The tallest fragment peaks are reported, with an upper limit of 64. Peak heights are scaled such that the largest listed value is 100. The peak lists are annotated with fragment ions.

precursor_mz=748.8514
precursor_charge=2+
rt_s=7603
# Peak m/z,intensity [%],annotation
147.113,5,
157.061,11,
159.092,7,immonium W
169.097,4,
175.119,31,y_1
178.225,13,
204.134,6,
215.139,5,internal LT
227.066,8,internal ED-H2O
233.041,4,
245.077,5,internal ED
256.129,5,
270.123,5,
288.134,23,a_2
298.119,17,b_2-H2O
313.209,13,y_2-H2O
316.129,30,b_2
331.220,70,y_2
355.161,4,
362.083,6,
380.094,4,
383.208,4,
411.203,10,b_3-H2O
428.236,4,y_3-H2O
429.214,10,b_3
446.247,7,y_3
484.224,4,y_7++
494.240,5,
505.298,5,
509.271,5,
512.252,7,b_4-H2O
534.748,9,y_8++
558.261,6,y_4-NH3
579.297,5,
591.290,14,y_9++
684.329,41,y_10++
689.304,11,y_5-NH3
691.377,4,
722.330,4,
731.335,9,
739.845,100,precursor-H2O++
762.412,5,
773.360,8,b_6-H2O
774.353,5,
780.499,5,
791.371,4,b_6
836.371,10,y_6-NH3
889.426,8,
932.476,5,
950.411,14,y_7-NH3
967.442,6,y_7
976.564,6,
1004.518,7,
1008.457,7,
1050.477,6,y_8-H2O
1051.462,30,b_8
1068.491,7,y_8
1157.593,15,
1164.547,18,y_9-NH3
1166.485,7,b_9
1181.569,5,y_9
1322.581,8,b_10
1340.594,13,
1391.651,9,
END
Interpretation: EWLTNFMEDRR
Confidence in the match: confident
Also possible: none in contention
Modifications: none
Mass error: +0.3 ppm
Backbone bonds with an ion: 8 of 10
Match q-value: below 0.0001
Observed mass: 1495.688 Da
Residues the ladder does not order: N5-F6, M7-E8

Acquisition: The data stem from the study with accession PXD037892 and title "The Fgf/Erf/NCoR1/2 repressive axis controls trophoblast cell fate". Taxon: Mus musculus. Conditions of this sample: strain: TSGFP trophoblast stem cell line; material: trophoblast stem cells; genotype: Tbl1x-3xFlag overexpression; treatment: PD0325901; dose: 3 µM; extract: anti-FLAG co-immunoprecipitation of nuclear extract, on-bead digest; method: Orbitrap Fusion Lumos. The protease used was trypsin. Precursors were fragmented using HCD.